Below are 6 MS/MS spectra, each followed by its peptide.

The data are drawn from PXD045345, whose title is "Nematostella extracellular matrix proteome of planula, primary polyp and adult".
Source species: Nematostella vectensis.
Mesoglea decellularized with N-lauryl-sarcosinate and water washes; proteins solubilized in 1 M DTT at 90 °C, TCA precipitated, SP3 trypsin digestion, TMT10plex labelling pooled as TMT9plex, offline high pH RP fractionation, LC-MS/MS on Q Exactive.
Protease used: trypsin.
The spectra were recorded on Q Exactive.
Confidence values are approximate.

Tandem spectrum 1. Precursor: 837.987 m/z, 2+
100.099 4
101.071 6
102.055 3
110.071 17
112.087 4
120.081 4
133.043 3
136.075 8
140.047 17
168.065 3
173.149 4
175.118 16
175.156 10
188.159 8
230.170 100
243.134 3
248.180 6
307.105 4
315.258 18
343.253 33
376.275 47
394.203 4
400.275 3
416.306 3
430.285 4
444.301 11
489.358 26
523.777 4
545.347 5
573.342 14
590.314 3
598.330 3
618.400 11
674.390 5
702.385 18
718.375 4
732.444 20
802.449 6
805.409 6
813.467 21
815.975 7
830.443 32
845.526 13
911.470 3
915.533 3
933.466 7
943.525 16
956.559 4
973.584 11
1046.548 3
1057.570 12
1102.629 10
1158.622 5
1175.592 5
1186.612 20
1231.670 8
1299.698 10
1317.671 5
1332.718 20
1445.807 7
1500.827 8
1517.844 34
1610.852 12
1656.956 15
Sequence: (+229.16)-LTEEQINELK(+229.16)
Match confidence: high, 99%
Formula: C68[13C]8H129N15[15N]2O24
Monoisotopic mass: 1673.9605 Da
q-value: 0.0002
Protein: Metalloendopeptidase (NEMVEDRAFT_v1g157638, A7REP7)
Taxon: Nematostella vectensis
Stretches of unproven order: none
Fragment matches:
100.099 4 ?
101.071 6 Q immonium
102.055 3 E immonium
110.071 17 ?
112.087 4 ?
120.081 4 ?
133.043 3 ?
136.075 8 ?
140.047 17 ?
168.065 3 ?
173.149 4 ?
175.118 16 ?
175.156 10 ?
188.159 8 ?
230.170 100 intact tag
243.134 3 internal-EL
248.180 6 ?
307.105 4 ?
315.258 18 a1
343.253 33 b1
376.275 47 y1
394.203 4 ?
400.275 3 ?
416.306 3 a2
430.285 4 ?
444.301 11 b2
489.358 26 y2
523.777 4 ?
545.347 5 a3
573.342 14 b3
590.314 3 ?
598.330 3 ?
618.400 11 y3
674.390 5 a4
702.385 18 b4
718.375 4 ?
732.444 20 y4
802.449 6 a5
805.409 6 ?
813.467 21 ?
815.975 7 ?
830.443 32 b5
845.526 13 y5
911.470 3 ?
915.533 3 a6
933.466 7 ?
943.525 16 b6
956.559 4 y6-NH3
973.584 11 y6
1046.548 3 ?
1057.570 12 b7
1102.629 10 y7
1158.622 5 a8
1175.592 5 ?
1186.612 20 b8
1231.670 8 y8
1299.698 10 b9
1317.671 5 ?
1332.718 20 y9
1445.807 7 ?
1500.827 8 ?
1517.844 34 ?
1610.852 12 ?
1656.956 15 ?

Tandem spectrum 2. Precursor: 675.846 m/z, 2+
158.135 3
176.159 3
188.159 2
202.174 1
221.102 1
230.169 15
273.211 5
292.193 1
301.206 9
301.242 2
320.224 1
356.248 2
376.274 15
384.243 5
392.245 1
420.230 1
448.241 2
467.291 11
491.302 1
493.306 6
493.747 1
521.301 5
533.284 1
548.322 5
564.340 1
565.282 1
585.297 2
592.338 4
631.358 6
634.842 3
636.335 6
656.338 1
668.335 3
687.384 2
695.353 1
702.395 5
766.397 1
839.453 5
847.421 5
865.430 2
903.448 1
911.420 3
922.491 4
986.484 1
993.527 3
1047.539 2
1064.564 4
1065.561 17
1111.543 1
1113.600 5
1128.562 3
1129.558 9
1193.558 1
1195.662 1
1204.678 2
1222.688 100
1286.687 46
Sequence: (+229.16)-AM(+15.99)HAM(+15.99)GDK(+229.16)
Match confidence: fairly high, 90%
Formula: C50[13C]8H97N13[15N]2O17S2
Monoisotopic mass: 1349.6837 Da
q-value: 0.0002
Protein: Propionyl-CoA carboxylase alpha chain, mitochondrial (NEMVEDRAFT_v1g171935, A7SLP5)
Taxon: Nematostella vectensis
Stretches of unproven order: none
Fragment matches:
158.135 3 ?
176.159 3 ?
188.159 2 ?
202.174 1 ?
221.102 1 ?
230.169 15 intact tag
273.211 5 a1
292.193 1 ?
301.206 9 b1
301.242 2 ?
320.224 1 ?
356.248 2 ?
376.274 15 y1
384.243 5 b2-CH4SO
392.245 1 ?
420.230 1 ?
448.241 2 b2
467.291 11 ?
491.302 1 y2
493.306 6 ?
493.747 1 ?
521.301 5 b3-CH4SO
533.284 1 ?
548.322 5 y3
564.340 1 ?
565.282 1 ?
585.297 2 b3
592.338 4 b4-CH4SO
631.358 6 y4-CH4SO
634.842 3 ?
636.335 6 ?
656.338 1 b4
668.335 3 ?
687.384 2 ?
695.353 1 y4
702.395 5 y5-CH4SO
766.397 1 y5
839.453 5 y6-CH4SO
847.421 5 ?
865.430 2 ?
903.448 1 y6
911.420 3 b7-CH4SO
922.491 4 ?
986.484 1 y7-CH4SO
993.527 3 ?
1047.539 2 ?
1064.564 4 ?
1065.561 17 ?
1111.543 1 ?
1113.600 5 ?
1128.562 3 ?
1129.558 9 ?
1193.558 1 ?
1195.662 1 ?
1204.678 2 ?
1222.688 100 ?
1286.687 46 ?

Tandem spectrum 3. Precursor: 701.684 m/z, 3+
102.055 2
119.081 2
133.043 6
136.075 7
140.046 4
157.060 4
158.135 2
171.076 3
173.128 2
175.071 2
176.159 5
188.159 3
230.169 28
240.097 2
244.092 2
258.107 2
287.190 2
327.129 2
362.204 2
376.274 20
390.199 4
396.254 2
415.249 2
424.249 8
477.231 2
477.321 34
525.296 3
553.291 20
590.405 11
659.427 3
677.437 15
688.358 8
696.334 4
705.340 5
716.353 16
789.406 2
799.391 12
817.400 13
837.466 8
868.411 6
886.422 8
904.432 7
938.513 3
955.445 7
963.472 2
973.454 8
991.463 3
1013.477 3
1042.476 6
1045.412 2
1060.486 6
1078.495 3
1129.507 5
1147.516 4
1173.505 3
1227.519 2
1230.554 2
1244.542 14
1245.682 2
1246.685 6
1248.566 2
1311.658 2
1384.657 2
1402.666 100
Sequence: (+229.16)-GHEYTSSSSTC(+57.02)SLTK(+229.16)
Match confidence: high, 99%
Formula: C82[13C]8H145N21[15N]2O32S
Monoisotopic mass: 2102.0356 Da
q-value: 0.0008
Protein: Fukutin-related protein (NEMVEDRAFT_v1g247892, A7SX58)
Taxon: Nematostella vectensis
Stretches of unproven order: none
Fragment matches:
102.055 2 E immonium
119.081 2 ?
133.043 6 C(cam) immonium
136.075 7 Y immonium
140.046 4 ?
157.060 4 internal-SS-H2O
158.135 2 ?
171.076 3 ?
173.128 2 ?
175.071 2 internal-SS
176.159 5 ?
188.159 3 ?
230.169 28 intact tag
240.097 2 ?
244.092 2 ?
258.107 2 ?
287.190 2 b1
327.129 2 ?
362.204 2 ?
376.274 20 y1
390.199 4 ?
396.254 2 a2
415.249 2 ?
424.249 8 b2
477.231 2 ?
477.321 34 y2
525.296 3 a3
553.291 20 b3
590.405 11 y3
659.427 3 y4-H2O
677.437 15 y4
688.358 8 a4
696.334 4 ?
705.340 5 ?
716.353 16 b4
789.406 2 a5
799.391 12 b5-H2O
817.400 13 b5
837.466 8 y5
868.411 6 ?
886.422 8 b6-H2O
904.432 7 b6
938.513 3 y6
955.445 7 ?
963.472 2 a7
973.454 8 b7-H2O
991.463 3 b7
1013.477 3 ?
1042.476 6 ?
1045.412 2 ?
1060.486 6 b8-H2O
1078.495 3 b8
1129.507 5 ?
1147.516 4 b9-H2O
1173.505 3 ?
1227.519 2 ?
1230.554 2 ?
1244.542 14 ?
1245.682 2 ?
1246.685 6 ?
1248.566 2 b10-H2O
1311.658 2 ?
1384.657 2 ?
1402.666 100 ?

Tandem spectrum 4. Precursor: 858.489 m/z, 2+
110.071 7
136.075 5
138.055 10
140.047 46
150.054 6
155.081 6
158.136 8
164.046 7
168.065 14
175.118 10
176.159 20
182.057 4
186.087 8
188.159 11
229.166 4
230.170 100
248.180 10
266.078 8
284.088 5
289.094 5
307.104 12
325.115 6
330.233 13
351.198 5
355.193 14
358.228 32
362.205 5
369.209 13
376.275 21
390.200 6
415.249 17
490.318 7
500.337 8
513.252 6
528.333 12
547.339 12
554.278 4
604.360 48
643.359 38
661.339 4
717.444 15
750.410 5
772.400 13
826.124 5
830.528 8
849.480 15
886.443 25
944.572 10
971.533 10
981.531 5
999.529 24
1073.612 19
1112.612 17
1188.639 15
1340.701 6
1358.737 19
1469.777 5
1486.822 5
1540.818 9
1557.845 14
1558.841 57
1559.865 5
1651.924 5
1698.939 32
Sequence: (+229.16)-QGIDENLIGGNK(+229.16)
Match confidence: high, 99%
Formula: C68[13C]8H128N18[15N]2O24
Monoisotopic mass: 1714.9619 Da
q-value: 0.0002
Protein: TCTP domain-containing protein (NEMVEDRAFT_v1g132059, A7SUA9)
Taxon: Nematostella vectensis
Stretches of unproven order: none
Fragment matches:
110.071 7 ?
136.075 5 ?
138.055 10 ?
140.047 46 ?
150.054 6 ?
155.081 6 ?
158.136 8 ?
164.046 7 ?
168.065 14 ?
175.118 10 ?
176.159 20 ?
182.057 4 ?
186.087 8 ?
188.159 11 ?
229.166 4 ?
230.170 100 intact tag
248.180 10 ?
266.078 8 ?
284.088 5 ?
289.094 5 ?
307.104 12 ?
325.115 6 ?
330.233 13 a1
351.198 5 ?
355.193 14 ?
358.228 32 b1
362.205 5 ?
369.209 13 ?
376.275 21 y1
390.200 6 ?
415.249 17 b2
490.318 7 y2
500.337 8 a3
513.252 6 ?
528.333 12 b3
547.339 12 y3
554.278 4 ?
604.360 48 y4
643.359 38 b4
661.339 4 ?
717.444 15 y5
750.410 5 ?
772.400 13 b5
826.124 5 ?
830.528 8 y6
849.480 15 p-H2O++
886.443 25 b6
944.572 10 y7
971.533 10 a7
981.531 5 ?
999.529 24 b7
1073.612 19 y8
1112.612 17 b8
1188.639 15 y9
1340.701 6 b11
1358.737 19 y11
1469.777 5 ?
1486.822 5 ?
1540.818 9 ?
1557.845 14 ?
1558.841 57 ?
1559.865 5 ?
1651.924 5 ?
1698.939 32 ?

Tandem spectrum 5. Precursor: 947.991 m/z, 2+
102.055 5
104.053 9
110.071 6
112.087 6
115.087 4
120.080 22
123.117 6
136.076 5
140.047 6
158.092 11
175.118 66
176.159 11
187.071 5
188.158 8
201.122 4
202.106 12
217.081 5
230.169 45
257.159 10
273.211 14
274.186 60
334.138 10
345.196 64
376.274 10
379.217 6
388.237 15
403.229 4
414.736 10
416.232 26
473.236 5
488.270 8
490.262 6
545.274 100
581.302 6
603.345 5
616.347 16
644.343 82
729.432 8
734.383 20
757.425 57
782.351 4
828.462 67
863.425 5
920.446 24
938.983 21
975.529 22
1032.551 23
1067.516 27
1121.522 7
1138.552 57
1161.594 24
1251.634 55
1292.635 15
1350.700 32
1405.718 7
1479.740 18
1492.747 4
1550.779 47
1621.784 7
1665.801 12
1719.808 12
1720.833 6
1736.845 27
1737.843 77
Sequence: (+229.16)-DAEVIAFGEMLSEVR
Match confidence: high, 99%
Formula: C80[13C]4H136N19[15N]O27S
Monoisotopic mass: 1893.9709 Da
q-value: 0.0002
Protein: Uncharacterized protein (NEMVEDRAFT_v1g90881, A7RRA6)
Taxon: Nematostella vectensis
Stretches of unproven order: none
Fragment matches:
102.055 5 E immonium
104.053 9 M immonium
110.071 6 ?
112.087 6 R-NH3 immonium
115.087 4 ?
120.080 22 F immonium
123.117 6 ?
136.076 5 ?
140.047 6 ?
158.092 11 y1-NH3
175.118 66 y1
176.159 11 ?
187.071 5 internal-GE
188.158 8 ?
201.122 4 internal-LS
202.106 12 ?
217.081 5 internal-SE
230.169 45 intact tag
257.159 10 y2-NH3
273.211 14 ?
274.186 60 y2
334.138 10 internal-FGE
345.196 64 b1
376.274 10 ?
379.217 6 ?
388.237 15 a2
403.229 4 y3
414.736 10 ?
416.232 26 b2
473.236 5 y4-NH3
488.270 8 ?
490.262 6 y4
545.274 100 b3
581.302 6 ?
603.345 5 y5
616.347 16 a4
644.343 82 b4
729.432 8 a5
734.383 20 y6
757.425 57 b5
782.351 4 ?
828.462 67 b6
863.425 5 y7
920.446 24 y8
938.983 21 p-H2O++
975.529 22 b7
1032.551 23 b8
1067.516 27 y9
1121.522 7 y10-NH3
1138.552 57 y10
1161.594 24 b9
1251.634 55 y11
1292.635 15 b10
1350.700 32 y12
1405.718 7 b11
1479.740 18 y13
1492.747 4 b12
1550.779 47 y14
1621.784 7 b13
1665.801 12 ?
1719.808 12 ?
1720.833 6 ?
1736.845 27 ?
1737.843 77 ?

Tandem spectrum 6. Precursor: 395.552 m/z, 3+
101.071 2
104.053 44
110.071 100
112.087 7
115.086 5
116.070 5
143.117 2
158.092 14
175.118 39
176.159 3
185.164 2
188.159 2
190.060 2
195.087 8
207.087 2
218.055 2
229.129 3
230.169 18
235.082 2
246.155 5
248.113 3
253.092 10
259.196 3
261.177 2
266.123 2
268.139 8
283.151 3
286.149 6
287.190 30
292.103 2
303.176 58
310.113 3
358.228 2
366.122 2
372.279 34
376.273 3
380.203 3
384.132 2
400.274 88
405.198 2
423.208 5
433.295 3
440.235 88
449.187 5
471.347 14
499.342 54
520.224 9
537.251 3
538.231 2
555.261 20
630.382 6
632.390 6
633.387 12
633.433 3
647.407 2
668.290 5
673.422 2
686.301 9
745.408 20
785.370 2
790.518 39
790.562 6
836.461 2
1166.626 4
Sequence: (+229.16)-GLVMDHGAR
Match confidence: high, 99%
Formula: C47[13C]4H86N15[15N]O14S
Monoisotopic mass: 1183.6335 Da
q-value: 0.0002
Protein: Uncharacterized protein (NEMVEDRAFT_v1g160314, A7RLY5)
Taxon: Nematostella vectensis
Stretches of unproven order: none
Fragment matches:
101.071 2 ?
104.053 44 M immonium
110.071 100 H immonium
112.087 7 R-NH3 immonium
115.086 5 ?
116.070 5 ?
143.117 2 ?
158.092 14 y1-NH3
175.118 39 y1
176.159 3 ?
185.164 2 ?
188.159 2 ?
190.060 2 ?
195.087 8 internal-HG
207.087 2 ?
218.055 2 ?
229.129 3 y2-NH3
230.169 18 intact tag
235.082 2 ?
246.155 5 y2
248.113 3 ?
253.092 10 internal-DH
259.196 3 a1
261.177 2 ?
266.123 2 internal-HGA
268.139 8 ?
283.151 3 ?
286.149 6 y3-NH3
287.190 30 b1
292.103 2 ?
303.176 58 y3
310.113 3 internal-DHG
358.228 2 ?
366.122 2 ?
372.279 34 a2
376.273 3 ?
380.203 3 ?
384.132 2 internal-MDH
400.274 88 b2
405.198 2 ?
423.208 5 y4-NH3
433.295 3 ?
440.235 88 y4
449.187 5 ?
471.347 14 a3
499.342 54 b3
520.224 9 ?
537.251 3 y5-H2O
538.231 2 y5-NH3
555.261 20 y5
630.382 6 b4
632.390 6 ?
633.387 12 ?
633.433 3 ?
647.407 2 ?
668.290 5 y6-H2O
673.422 2 ?
686.301 9 y6
745.408 20 b5
785.370 2 y7
790.518 39 ?
790.562 6 ?
836.461 2 ?
1166.626 4 ?